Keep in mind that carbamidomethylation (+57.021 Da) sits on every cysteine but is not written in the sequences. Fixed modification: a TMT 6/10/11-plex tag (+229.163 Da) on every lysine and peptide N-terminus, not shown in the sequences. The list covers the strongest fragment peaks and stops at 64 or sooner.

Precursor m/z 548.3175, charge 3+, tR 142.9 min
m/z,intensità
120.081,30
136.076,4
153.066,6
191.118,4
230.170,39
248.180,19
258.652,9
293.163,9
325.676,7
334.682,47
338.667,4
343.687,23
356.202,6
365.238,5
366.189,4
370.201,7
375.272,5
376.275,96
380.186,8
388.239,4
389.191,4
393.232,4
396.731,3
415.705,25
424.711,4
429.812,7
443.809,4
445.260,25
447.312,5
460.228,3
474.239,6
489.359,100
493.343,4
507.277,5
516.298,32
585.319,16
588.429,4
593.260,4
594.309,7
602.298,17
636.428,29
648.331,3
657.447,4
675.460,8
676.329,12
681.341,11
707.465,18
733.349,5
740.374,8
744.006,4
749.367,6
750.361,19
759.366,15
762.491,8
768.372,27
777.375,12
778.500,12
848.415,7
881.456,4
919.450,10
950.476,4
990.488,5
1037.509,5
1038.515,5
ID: YNSSSISSVLK [0.99]
Modified residues: only the fixed ones | Bonds covered: 10 of 10 | From protein: RNA-binding protein FXR2 (FXR2, P51116) | Species: Homo sapiens | Residues whose order the peaks leave open: none
Fragment ions:
489.359 y(2)
376.275 y(1)
230.170 tag ion
768.372 b(5)
750.361 b(5)-H2O
681.341 b(4)
740.374 a(5)
762.491 y(5)
675.460 y(4)
594.309 b(3)
507.277 b(2)
365.238 a(1)
1038.515 b(8)-H2O M+1
1037.509 b(8)-H2O
588.429 y(3)
657.447 y(4)-H2O
881.456 b(6)
136.076 Y immonium
393.232 b(1)
950.476 b(7)-H2O

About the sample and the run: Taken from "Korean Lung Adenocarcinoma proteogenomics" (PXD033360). The sample was taken from Homo sapiens. Sample conditions: material: lung tissue; clinical group: never-smoker lung adenocarcinoma without EGFR or ALK alteration; extract: tryptic peptides, high-pH reversed-phase fraction, global proteome; fraction: 13. Cleavage enzyme: trypsin. Run on Q Exactive, fragmented with HCD.